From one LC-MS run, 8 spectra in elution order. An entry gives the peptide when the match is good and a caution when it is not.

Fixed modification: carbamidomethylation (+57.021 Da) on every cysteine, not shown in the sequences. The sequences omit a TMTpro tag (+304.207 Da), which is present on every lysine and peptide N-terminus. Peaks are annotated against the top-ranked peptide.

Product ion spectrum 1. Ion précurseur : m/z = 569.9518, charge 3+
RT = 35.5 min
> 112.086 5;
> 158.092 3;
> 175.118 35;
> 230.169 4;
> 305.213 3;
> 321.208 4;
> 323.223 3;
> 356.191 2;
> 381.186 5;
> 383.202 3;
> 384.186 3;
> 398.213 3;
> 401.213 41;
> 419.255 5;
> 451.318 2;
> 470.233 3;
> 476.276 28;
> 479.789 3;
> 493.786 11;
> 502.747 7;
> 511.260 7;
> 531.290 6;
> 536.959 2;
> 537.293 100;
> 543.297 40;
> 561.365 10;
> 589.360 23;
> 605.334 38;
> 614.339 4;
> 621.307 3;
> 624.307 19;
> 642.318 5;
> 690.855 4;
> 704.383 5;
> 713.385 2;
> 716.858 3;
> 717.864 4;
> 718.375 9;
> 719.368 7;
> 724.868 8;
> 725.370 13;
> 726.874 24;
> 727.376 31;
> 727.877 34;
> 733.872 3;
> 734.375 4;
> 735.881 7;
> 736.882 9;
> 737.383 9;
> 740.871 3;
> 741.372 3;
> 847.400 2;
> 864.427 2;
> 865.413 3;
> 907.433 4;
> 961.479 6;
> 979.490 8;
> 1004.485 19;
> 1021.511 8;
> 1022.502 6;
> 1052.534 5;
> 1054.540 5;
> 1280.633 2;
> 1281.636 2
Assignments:
y1 175.118
y3 401.213
b1 419.255
b2 476.276
b3 589.360
b7 2+ 493.786
y1-NH3 158.092
y3-H2O 383.202
y3-NH3 384.186
y4-H3PO4 470.233
y6-H3PO4 624.307
y10-H3PO4 1021.511
y10-H3PO4 2+ 511.260
b10-H3PO4 2+ 605.334
b12-H3PO4 2+ 718.375
a3 561.365
precursor-H3PO4 3+ 537.293
PGSR internal 398.213
imm R-NH3 112.086
tag ion 305.213
Top hit: NGLPGSRPGS(+79.97)PER
Conf.: 0.98
Alternative assignments: -
Precursor mass error: -5.3 ppm
Observed mass: 1706.834 Da

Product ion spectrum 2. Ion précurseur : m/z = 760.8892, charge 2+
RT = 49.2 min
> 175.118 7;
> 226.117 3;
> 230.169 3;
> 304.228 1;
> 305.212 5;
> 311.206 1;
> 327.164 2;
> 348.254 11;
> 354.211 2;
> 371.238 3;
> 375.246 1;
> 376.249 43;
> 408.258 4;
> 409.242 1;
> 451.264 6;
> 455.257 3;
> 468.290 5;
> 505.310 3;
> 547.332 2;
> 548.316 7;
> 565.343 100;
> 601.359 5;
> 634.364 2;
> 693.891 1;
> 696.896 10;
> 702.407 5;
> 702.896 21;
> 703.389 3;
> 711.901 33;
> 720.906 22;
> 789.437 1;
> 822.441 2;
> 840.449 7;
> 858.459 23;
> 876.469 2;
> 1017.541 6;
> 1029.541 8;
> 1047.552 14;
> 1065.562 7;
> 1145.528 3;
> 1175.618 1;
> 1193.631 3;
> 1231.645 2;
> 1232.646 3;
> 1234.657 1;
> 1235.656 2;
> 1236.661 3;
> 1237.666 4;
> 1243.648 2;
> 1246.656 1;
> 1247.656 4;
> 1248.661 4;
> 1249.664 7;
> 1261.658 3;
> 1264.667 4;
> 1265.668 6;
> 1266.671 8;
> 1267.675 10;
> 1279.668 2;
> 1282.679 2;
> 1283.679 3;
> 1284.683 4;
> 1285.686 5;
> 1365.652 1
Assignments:
y1 175.118
y3 371.238
y4 468.290
y5 565.343
y10 1145.528
b1 376.249
b3 601.359
b4 702.407
b5 789.437
y3-NH3 354.211
y4-NH3 451.264
y5-NH3 548.316
y6-H3PO4 634.364
y8-H3PO4 822.441
y10-H3PO4 1047.552
b6-H3PO4 858.459
a1 348.254
precursor-H3PO4 2+ 711.901
PQ internal 226.117
PQT internal 327.164
tag ion 305.212
Top hit: APQTSS(+79.97)PPPVR
Conf.: 0.99
Alternative assignments: -
Precursor mass error: -5.4 ppm
Observed mass: 1519.764 Da

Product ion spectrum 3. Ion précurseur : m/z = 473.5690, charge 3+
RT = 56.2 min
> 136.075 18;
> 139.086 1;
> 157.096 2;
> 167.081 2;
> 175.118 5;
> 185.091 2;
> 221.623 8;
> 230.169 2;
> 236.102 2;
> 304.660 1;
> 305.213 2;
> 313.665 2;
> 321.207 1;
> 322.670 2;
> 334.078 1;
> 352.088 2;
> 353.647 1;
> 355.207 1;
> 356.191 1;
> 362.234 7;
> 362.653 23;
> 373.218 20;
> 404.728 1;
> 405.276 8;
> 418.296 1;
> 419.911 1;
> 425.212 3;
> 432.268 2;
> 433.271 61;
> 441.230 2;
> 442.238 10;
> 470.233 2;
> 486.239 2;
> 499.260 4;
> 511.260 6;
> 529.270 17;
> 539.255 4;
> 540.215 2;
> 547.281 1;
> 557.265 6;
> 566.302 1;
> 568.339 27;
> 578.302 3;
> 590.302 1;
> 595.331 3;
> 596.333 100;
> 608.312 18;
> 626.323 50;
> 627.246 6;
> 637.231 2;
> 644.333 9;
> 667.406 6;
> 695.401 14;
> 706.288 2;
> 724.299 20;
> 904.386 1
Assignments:
y1 175.118
y3 373.218
y4 540.215
y5 627.246
y6 724.299
y6 2+ 362.653
b1 362.234
b2 433.271
b3 596.333
b4 695.401
y3-H2O 355.207
y3-NH3 356.191
y4-H3PO4 442.238
y4-H3PO4 2+ 221.623
y5-H3PO4 529.270
y6-H3PO4 626.323
y6-H2O 706.288
y6-H3PO4 2+ 313.665
y6-H2O 2+ 353.647
a2 405.276
a3 568.339
a4 667.406
PS-CO internal 157.096
PS-H2O internal 167.081
PS internal 185.091
PSS(+79.97)-H2O internal 334.078
PSS(+79.97) internal 352.088
imm Y 136.075
tag ion 305.213
Top hit: GAYVPSS(+79.97)PTR
Conf.: 0.99
Alternative assignments: -
Precursor mass error: -5.3 ppm
Observed mass: 1417.685 Da

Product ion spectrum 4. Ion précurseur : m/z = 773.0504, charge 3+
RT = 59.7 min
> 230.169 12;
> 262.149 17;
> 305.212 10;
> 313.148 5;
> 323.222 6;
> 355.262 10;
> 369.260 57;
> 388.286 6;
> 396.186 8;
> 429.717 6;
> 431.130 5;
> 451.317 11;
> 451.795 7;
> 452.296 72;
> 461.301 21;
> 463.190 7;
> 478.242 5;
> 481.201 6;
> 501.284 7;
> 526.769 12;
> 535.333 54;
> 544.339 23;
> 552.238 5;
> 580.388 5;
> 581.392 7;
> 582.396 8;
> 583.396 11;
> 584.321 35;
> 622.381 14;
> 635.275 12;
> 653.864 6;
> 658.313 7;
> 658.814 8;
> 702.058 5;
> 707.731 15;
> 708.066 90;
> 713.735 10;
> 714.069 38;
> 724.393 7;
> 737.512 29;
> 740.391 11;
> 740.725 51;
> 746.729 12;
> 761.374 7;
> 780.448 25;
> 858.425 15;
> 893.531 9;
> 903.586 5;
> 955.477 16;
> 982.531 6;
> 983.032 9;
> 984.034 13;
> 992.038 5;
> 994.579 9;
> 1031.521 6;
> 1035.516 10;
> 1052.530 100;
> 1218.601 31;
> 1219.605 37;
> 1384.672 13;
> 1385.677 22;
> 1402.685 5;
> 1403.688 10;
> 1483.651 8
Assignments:
y2 262.149
y7 761.374
y8 858.425
y8 2+ 429.717
y9 955.477
y9 2+ 478.242
y10 1052.530
y10 2+ 526.769
b1 737.512
b1 2+ 369.260
b3 2+ 501.284
y12-H3PO4 1218.601
b3-H3PO4 903.586
b3-H3PO4 2+ 452.296
b5-H3PO4 2+ 584.321
precursor-H3PO4 3+ 740.391
tag ion 305.212
y12-H3PO4 isotope 1219.605
Top hit: KPS(+79.97)PS(+79.97)PPPPTATESR
Conf.: 0.99
Alternative assignments: -
Precursor mass error: -5.2 ppm
Observed mass: 2316.129 Da

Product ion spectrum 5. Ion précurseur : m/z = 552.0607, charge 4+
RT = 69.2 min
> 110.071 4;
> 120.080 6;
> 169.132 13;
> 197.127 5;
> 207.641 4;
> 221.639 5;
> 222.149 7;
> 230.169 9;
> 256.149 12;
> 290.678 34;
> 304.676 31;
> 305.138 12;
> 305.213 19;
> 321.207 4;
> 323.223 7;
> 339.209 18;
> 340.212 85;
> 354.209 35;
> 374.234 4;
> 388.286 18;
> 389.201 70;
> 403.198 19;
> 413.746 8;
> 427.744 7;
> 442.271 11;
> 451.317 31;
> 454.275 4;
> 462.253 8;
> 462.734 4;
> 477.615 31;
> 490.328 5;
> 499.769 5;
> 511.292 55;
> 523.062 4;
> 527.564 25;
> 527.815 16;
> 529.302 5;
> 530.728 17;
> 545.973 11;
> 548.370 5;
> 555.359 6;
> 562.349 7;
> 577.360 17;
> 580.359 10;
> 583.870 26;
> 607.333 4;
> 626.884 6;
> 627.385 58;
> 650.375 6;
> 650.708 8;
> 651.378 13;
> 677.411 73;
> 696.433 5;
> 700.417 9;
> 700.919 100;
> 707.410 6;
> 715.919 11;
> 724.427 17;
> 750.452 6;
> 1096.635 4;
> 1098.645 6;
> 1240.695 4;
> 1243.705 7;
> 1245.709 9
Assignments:
y1 451.317
y2 580.359
y3 677.411
y3 2+ 339.209
y4 2+ 555.359
y5 2+ 583.870
y6 2+ 627.385
y7 2+ 700.919
y8 2+ 750.452
b1 442.271
b1 2+ 221.639
b2 2+ 305.138
b4 2+ 403.198
y2-H2O 562.349
b2-H3PO4 511.292
b2-H3PO4 2+ 256.149
b3-H3PO4 2+ 304.676
b4-H3PO4 707.410
b4-H3PO4 2+ 354.209
b5-H3PO4 2+ 427.744
b7-H3PO4 2+ 499.769
b8-H3PO4 2+ 715.919
precursor-H3PO4 4+ 527.564
PV-CO internal 169.132
PV internal 197.127
GK internal 490.328
SGK internal 577.360
FSGK internal 724.427
imm H 110.071
imm F 120.080
tag ion 305.213
precursor-H3PO4 4+ isotope 527.815
Top hit: HS(+79.97)PVFSGKPEK
Conf.: 0.99
Alternative assignments: -
Precursor mass error: -1.8 ppm
Observed mass: 2204.214 Da

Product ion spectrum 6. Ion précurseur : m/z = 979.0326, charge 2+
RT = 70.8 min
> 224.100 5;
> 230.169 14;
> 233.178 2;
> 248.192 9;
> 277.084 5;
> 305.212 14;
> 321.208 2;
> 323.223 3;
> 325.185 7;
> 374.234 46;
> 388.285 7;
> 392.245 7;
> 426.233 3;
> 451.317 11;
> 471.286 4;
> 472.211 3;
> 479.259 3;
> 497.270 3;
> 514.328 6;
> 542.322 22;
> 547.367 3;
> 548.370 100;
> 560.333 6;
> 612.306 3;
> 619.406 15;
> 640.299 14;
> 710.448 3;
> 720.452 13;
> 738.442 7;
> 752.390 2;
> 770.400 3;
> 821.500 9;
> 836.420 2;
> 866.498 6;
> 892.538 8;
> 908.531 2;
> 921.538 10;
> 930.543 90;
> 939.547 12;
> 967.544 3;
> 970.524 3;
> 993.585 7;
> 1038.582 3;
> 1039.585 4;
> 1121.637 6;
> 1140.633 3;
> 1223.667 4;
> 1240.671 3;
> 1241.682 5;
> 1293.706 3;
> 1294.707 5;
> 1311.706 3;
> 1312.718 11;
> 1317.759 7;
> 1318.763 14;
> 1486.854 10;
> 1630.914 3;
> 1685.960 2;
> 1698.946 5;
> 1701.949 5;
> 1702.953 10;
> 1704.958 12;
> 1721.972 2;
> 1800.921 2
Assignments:
y1 451.317
y2 548.370
y3 619.406
y4 720.452
y5 821.500
y6 892.538
y7 993.585
y8 1121.637
y10 1317.759
b1 472.211
b3 640.299
b5 836.420
b2-H3PO4 471.286
b3-H3PO4 542.322
b5-H3PO4 738.442
b6-H3PO4 866.498
b7-H3PO4 967.544
b8-H3PO4 1038.582
b10-H3PO4 1240.671
b11-H3PO4 1311.706
a3 612.306
precursor-NH3 2+ 970.524
PVQ internal 325.185
PVQT internal 426.233
PVQTA internal 497.270
tag ion 305.212
b8-H3PO4 isotope 1039.585
Top hit: S(+79.97)PAPVQTATTAPK
Conf.: 0.99
Alternative assignments: -
Precursor mass error: -3.7 ppm
Observed mass: 1956.051 Da

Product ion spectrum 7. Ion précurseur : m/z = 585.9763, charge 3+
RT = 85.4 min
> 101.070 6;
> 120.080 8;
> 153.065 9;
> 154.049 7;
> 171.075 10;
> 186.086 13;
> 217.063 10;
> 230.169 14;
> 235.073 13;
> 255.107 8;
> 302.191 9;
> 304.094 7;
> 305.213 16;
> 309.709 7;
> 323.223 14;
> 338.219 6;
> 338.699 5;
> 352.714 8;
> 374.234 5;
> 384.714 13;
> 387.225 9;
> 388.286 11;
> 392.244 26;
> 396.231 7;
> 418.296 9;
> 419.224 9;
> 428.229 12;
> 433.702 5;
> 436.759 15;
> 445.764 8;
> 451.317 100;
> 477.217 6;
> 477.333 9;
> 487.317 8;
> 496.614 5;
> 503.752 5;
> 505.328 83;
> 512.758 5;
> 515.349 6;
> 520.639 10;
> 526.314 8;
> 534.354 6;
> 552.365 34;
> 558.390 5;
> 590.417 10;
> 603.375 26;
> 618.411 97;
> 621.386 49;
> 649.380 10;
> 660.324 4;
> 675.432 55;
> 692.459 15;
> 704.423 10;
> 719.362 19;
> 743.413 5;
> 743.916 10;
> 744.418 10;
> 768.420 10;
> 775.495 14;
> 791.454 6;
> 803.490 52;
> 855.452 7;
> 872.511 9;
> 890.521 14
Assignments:
y1 451.317
y2 552.365
y3 719.362
y4 2+ 433.702
y5 2+ 477.217
b1 392.244
b2 505.328
b3 618.411
b4 675.432
b5 803.490
b6 890.521
y2-H2O 534.354
y3-H3PO4 621.386
y4-H3PO4 768.420
y4-H3PO4 2+ 384.714
y5-H3PO4 855.452
y5-H3PO4 2+ 428.229
b2-H2O 487.317
b6-H2O 872.511
a2 477.333
a3 590.417
a5 775.495
GQ internal 186.086
SM(+15.99)-H2O internal 217.063
SM(+15.99) internal 235.073
imm Q 101.070
tag ion 305.213
Top hit: SLLGQSM(+15.99)S(+79.97)TK
Conf.: 0.95
Alternative assignments: -
Precursor mass error: -3.6 ppm
Observed mass: 1754.907 Da

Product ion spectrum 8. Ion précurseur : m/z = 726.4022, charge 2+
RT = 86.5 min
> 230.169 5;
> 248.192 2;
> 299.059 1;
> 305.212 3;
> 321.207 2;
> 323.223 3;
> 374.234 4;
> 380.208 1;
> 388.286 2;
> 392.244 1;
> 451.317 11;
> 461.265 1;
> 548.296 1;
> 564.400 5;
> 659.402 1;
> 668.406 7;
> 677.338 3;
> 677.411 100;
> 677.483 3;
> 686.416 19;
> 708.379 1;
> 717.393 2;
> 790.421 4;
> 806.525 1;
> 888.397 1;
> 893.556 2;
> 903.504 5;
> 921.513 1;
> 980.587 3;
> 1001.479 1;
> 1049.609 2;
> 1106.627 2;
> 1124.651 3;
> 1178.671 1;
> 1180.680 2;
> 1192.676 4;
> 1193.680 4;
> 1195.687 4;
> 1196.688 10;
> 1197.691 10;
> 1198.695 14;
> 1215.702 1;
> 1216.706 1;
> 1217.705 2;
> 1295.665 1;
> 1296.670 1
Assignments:
y1 451.317
y2 564.400
y3 677.483
y4 806.525
y5 893.556
y6 980.587
b5 888.397
b6 1001.479
b2-H3PO4 461.265
b3-H3PO4 548.296
b4-H3PO4 677.338
b5-H3PO4 790.421
b6-H3PO4 903.504
precursor-H3PO4 2+ 677.411
precursor-H2O 2+ 717.393
tag ion 305.212
Top hit: S(+79.97)SSELLK
Conf.: 0.65
Alternative assignments: SS(+79.97)SELLK (0.30)
The fragments leave the site open.
Observed mass: 1450.790 Da

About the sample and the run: Recorded for this sample: fraction: 6. The peptides result from digestion with trypsin. Ions fragmented via HCD.